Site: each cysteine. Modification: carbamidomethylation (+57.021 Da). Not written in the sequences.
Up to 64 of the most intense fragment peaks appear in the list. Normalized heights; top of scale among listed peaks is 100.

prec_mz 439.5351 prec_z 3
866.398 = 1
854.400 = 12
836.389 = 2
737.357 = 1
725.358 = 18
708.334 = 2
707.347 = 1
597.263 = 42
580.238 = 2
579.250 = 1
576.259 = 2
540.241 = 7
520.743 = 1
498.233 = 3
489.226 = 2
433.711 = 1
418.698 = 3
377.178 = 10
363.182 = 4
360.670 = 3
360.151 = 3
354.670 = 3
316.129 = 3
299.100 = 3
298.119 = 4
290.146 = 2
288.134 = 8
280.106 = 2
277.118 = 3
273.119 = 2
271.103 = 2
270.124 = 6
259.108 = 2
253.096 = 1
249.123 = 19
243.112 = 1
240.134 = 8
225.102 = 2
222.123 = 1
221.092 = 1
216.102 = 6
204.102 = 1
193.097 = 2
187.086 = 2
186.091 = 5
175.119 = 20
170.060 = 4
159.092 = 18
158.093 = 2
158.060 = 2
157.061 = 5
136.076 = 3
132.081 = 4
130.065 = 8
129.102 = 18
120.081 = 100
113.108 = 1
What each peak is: [(175.119, "y1 +R"), (290.146, "y2 +D"), (377.178, "y3 +S"), (540.241, "y4 +Y"), (597.263, "y5 +G"), (725.358, "y6 +K"), (363.182, "y6^2+"), (854.400, "y7 +E"), (520.743, "y8^2+ +W"), (277.118, "b2 +FE"), (360.670, "b5^2+ +WEK"), (158.093, "y1-NH3"), (273.119, "y2-NH3"), (360.151, "y3-NH3"), (579.250, "y5-H2O"), (580.238, "y5-NH3"), (707.347, "y6-H2O"), (708.334, "y6-NH3"), (354.670, "y6-NH3^2+"), (836.389, "y7-H2O"), (418.698, "y7-H2O^2+"), (576.259, "y9-H2O^2+"), (259.108, "b2-H2O"), (249.123, "a2"), (193.097, "internal GY-CO"), (221.092, "internal GY"), (288.134, "internal EW-CO"), (298.119, "internal EW-H2O"), (316.129, "internal EW"), (120.081, "F immonium"), (136.076, "Y immonium"), (159.092, "W immonium")]
What it could be:
  FEWEKGYSDR (prob. 99%)
Mods: none
Molecular formula: C60H81N15O19
Error: +0.1 ppm
Intensity explained: 77%
Cleavages seen: 8 of 9
Neutral mass: 1315.583 Da
Residues the ladder does not order: F1-E2

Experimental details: The sample: run type: standard. Method used for fragmentation: HCD. Sample: chemically synthesised peptides.